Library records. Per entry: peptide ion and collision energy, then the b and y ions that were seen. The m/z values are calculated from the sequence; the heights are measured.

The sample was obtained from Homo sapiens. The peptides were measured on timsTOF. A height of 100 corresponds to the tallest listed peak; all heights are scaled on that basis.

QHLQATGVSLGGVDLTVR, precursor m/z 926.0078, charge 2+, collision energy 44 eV
ion 1472.807: 8 <y15>
ion 1344.748: 20 <y14>
ion 1172.663: 92 <y12>
ion 1092.580: 37 <b11>
ion 1035.558: 46 <b10>
ion 1016.573: 39 <y10>
ion 929.541: 24 <y9>
ion 835.442: 62 <b8>
ion 816.457: 83 <y8>
ion 759.436: 56 <y7>
ion 736.374: 100 <b7>
ion 679.352: 49 <b6>
ion 578.305: 52 <b5>
ion 507.267: 65 <b4>
ion 488.319: 50 <y4>
ion 379.209: 55 <b3>
ion 375.235: 69 <y3>

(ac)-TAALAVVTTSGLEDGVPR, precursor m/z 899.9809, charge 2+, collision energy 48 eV
ion 1329.701: 24 <y13>
ion 1230.632: 12 <y12>
ion 1131.564: 36 <y11>
ion 1030.516: 18 <y10>
ion 929.469: 21 <y9>
ion 842.437: 55 <y8>
ion 672.331: 34 <y6>
ion 668.398: 62 <b7>
ion 569.329: 57 <b6>
ion 543.289: 46 <y5>
ion 470.261: 100 <b5>
ion 428.262: 22 <y4>
ion 399.224: 75 <b4>
ion 371.240: 52 <y3>
ion 286.140: 23 <b3>
ion 272.172: 33 <y2>

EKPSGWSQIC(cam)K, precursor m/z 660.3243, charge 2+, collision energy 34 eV
ion 1062.504: 76 <y9>
ion 1013.505: 79 <b9>
ion 965.451: 80 <y8>
ion 878.419: 64 <y7>
ion 635.318: 38 <y5>
ion 420.228: 100 <y3>
ion 307.143: 52 <y2>
ion 258.145: 92 <b2>

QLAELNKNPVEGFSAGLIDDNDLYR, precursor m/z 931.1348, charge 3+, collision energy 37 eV
ion 1684.781: 38 <y15>
ion 1498.717: 19 <y13>
ion 1351.649: 9 <y12>
ion 1236.658: 30 <b11>
ion 1193.580: 65 <y10>
ion 1136.558: 22 <y9>
ion 1107.616: 18 <b10>
ion 1023.474: 95 <y8>
ion 997.976: 52 <y18^2+>
ion 910.390: 85 <y7>
ion 892.429: 50 <y16^2+>
ion 884.965: 100 <b17^2+>
ion 797.452: 34 <b7>
ion 795.363: 66 <y6>
ion 764.394: 91 <b14^2+>
ion 749.862: 81 <y13^2+>
ion 720.878: 72 <b13^2+>
ion 676.328: 56 <y12^2+>
ion 647.344: 73 <b12^2+>
ion 597.293: 87 <y10^2+>
ion 555.314: 36 <b5>
ion 512.241: 71 <y8^2+>
ion 451.266: 36 <y3>
ion 442.230: 61 <b4>
ion 313.187: 81 <b3>

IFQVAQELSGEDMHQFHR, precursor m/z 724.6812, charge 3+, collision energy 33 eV
ion 1485.654: 5 <y12>
ion 1243.527: 17 <y10>
ion 1156.495: 30 <y9>
ion 1099.474: 31 <y8>
ion 1073.563: 4 <b10>
ion 1029.976: 17 <y17^2+>
ion 970.431: 11 <y7>
ion 956.442: 67 <y16^2+>
ion 929.509: 22 <b8>
ion 892.413: 82 <y15^2+>
ion 855.404: 26 <y6>
ion 842.878: 100 <y14^2+>
ion 816.425: 26 <b7>
ion 807.360: 53 <y13^2+>
ion 743.331: 35 <y12^2+>
ion 724.364: 30 <y5>
ion 678.809: 80 <y11^2+>
ion 622.267: 60 <y10^2+>
ion 587.305: 55 <y4>
ion 578.751: 19 <y9^2+>
ion 559.324: 27 <b5>
ion 488.287: 42 <b4>
ion 459.246: 29 <y3>
ion 428.206: 29 <y6^2+>
ion 389.218: 58 <b3>
ion 261.160: 54 <b2>

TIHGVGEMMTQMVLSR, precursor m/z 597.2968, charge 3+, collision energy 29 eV
ion 1185.539: 19 <b11>
ion 1057.480: 4 <b10>
ion 965.491: 42 <y8>
ion 956.433: 8 <b9>
ion 834.450: 31 <y7>
ion 825.392: 32 <b8>
ion 788.376: 38 <y14^2+>
ion 733.403: 27 <y6>
ion 694.352: 47 <b7>
ion 605.344: 100 <y5>
ion 593.273: 19 <b11^2+>
ion 529.244: 4 <b10^2+>
ion 508.288: 33 <b5>
ion 474.303: 37 <y4>
ion 375.235: 9 <y3>

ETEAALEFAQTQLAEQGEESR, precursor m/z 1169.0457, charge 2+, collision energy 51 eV
ion 1446.682: 17 <y13>
ion 1375.645: 72 <y12>
ion 1247.586: 41 <y11>
ion 1191.553: 35 <b11>
ion 1146.539: 54 <y10>
ion 1090.505: 66 <b10>
ion 1018.480: 100 <y9>
ion 962.447: 57 <b9>
ion 905.396: 50 <y8>
ion 891.409: 43 <b8>
ion 834.359: 26 <y7>
ion 744.341: 50 <b7>
ion 705.316: 48 <y6>
ion 615.298: 89 <b6>
ion 577.258: 66 <y5>
ion 502.214: 79 <b5>
ion 431.177: 70 <b4>
ion 391.194: 37 <y3>

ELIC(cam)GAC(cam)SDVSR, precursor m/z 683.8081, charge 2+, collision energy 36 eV
ion 1124.482: 19 <y10>
ion 1011.398: 85 <y9>
ion 851.368: 82 <y8>
ion 794.346: 9 <y7>
ion 723.309: 44 <y6>
ion 644.307: 100 <b6>
ion 476.246: 59 <y4>
ion 243.134: 54 <b2>

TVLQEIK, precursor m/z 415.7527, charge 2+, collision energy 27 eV
ion 729.451: 13 <y6>
ion 630.382: 100 <y5>
ion 517.298: 20 <y4>
ion 442.266: 13 <b4>
ion 389.239: 10 <y3>
ion 260.197: 16 <y2>
ion 201.123: 6 <b2>

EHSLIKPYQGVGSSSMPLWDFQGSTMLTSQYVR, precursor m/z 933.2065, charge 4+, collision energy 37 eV
ion 1632.769: 19 <y14>
ion 1370.673: 19 <y12>
ion 1367.152: 23 <b25^2+>
ion 1316.629: 20 <b24^2+>
ion 1242.615: 27 <y11>
ion 1180.573: 47 <b21^2+>
ion 1107.038: 21 <b20^2+>
ion 1098.561: 29 <y9>
ion 1049.525: 5 <b19^2+>
ion 997.514: 25 <y8>
ion 968.520: 13 <b8>
ion 956.485: 100 <b18^2+>
ion 909.928: 46 <y15^2+>
ion 866.473: 37 <y7>
ion 851.417: 54 <b16^2+>
ion 785.897: 68 <b15^2+>
ion 759.375: 39 <y13^2+>
ion 753.389: 22 <y6>
ion 742.381: 25 <b14^2+>
ion 698.865: 34 <b13^2+>
ion 685.840: 48 <y12^2+>
ion 652.341: 43 <y5>
ion 565.309: 17 <y4>
ion 549.784: 49 <y9^2+>
ion 548.793: 73 <b9^2+>
ion 467.225: 41 <b4>
ion 437.251: 42 <y3>
ion 354.141: 40 <b3>
ion 274.187: 61 <y2>